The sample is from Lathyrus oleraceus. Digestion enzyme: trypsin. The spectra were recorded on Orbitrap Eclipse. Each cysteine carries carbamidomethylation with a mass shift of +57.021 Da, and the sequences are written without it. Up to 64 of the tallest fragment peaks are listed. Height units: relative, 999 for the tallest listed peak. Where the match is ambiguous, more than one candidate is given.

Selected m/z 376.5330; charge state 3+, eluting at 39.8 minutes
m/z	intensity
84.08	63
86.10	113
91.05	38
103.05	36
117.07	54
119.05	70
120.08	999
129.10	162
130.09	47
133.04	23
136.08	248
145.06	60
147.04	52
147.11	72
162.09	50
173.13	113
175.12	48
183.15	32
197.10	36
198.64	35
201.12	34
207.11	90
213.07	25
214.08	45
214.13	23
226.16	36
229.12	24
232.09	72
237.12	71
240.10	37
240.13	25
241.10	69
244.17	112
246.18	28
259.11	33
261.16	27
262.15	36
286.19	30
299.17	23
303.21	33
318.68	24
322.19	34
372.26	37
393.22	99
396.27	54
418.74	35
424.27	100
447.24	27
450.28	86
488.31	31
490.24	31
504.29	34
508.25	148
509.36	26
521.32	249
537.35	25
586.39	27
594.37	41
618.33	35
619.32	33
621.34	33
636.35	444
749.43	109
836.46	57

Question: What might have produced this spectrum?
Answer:
1. FSGSLDAFRK (near certain, 99%)

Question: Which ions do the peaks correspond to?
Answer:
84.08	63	immonium K-NH3
86.10	113	immonium L/I
91.05	38	unassigned
103.05	36	unassigned
117.07	54	int(SG-CO)
119.05	70	unassigned
120.08	999	immonium F
129.10	162	y1-H2O
130.09	47	y1-NH3
133.04	23	unassigned
136.08	248	unassigned
145.06	60	int(SG)
147.04	52	unassigned
147.11	72	y1
162.09	50	unassigned
173.13	113	int(SL-CO)
175.12	48	unassigned
183.15	32	unassigned
197.10	36	unassigned
198.64	35	unassigned
201.12	34	int(SL)
207.11	90	a2
213.07	25	unassigned
214.08	45	int(SGS-H2O)
214.13	23	unassigned
226.16	36	unassigned
229.12	24	int(LD)
232.09	72	int(SGS)
237.12	71	unassigned
240.10	37	unassigned
240.13	25	unassigned
241.10	69	unassigned
244.17	112	unassigned
246.18	28	unassigned
259.11	33	unassigned
261.16	27	y4++
262.15	36	unassigned
286.19	30	y2-NH3
299.17	23	unassigned
303.21	33	y2
318.68	24	y5++
322.19	34	unassigned
372.26	37	unassigned
393.22	99	unassigned
396.27	54	unassigned
418.74	35	y7++
424.27	100	unassigned
447.24	27	y8++
450.28	86	y3
488.31	31	unassigned
490.24	31	unassigned
504.29	34	y4-NH3
508.25	148	unassigned
509.36	26	unassigned
521.32	249	y4
537.35	25	unassigned
586.39	27	unassigned
594.37	41	unassigned
618.33	35	y5-H2O
619.32	33	y5-NH3
621.34	33	unassigned
636.35	444	y5
749.43	109	y6
836.46	57	y7

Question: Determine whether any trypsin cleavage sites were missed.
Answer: 1, C-terminal to R9.

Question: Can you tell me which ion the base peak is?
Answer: m/z 120.08 is identified as immonium F, representing the immonium ion of phenylalanine.

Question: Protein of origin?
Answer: Mitochondrial carnitine/acylcarnitine carrier-like protein (KIW84_043524, A0A9D4XIK2, Pisum sativum), residues 248 to 257 (not unique: other genes encoding it, 1).

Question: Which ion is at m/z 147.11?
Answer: What appears at m/z 147.11 is y1, namely the last residue (K), charge 1+.